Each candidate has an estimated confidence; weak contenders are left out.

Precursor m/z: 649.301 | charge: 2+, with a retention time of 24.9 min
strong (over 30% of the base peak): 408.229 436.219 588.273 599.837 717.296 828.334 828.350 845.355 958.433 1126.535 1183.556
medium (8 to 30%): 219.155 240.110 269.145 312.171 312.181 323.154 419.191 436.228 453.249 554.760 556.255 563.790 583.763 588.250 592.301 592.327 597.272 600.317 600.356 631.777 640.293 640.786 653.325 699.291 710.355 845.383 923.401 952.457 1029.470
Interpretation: NGPALQEAY[+79.9663]VR [firm]
Mods: phosphorylation on Y9
Elemental formula: C53H85N16O20P
Calculated mass: 1296.5864 Da
Share of listed intensity explained: 58%
Bond coverage: 7 of 10
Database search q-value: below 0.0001
Source protein: Drebrin-like protein (DBNL, Q9UJU6)
Organism: Homo sapiens
Peaks accounted for:
ion	m/z
y9	1126.535
y6-NH3	828.334
y5	717.296
y10	1183.556
y7	958.433
y6	845.355
b5-NH3	436.219
y4	588.250
y8	1029.470
y5-H2O	699.291
b5	453.249
y10-NH3++	583.763
b7	710.355
prec-H3PO4++	600.317
prec-H2O++	640.293
y9-H2O++	554.760
prec-NH3++	640.786

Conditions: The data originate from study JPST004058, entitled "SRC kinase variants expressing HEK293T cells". Material from Homo sapiens was analysed. Sample conditions: strain: HEK293T; material: cell lysate; extract: TiO2 phosphopeptide enrichment. Proteolysis: trypsin.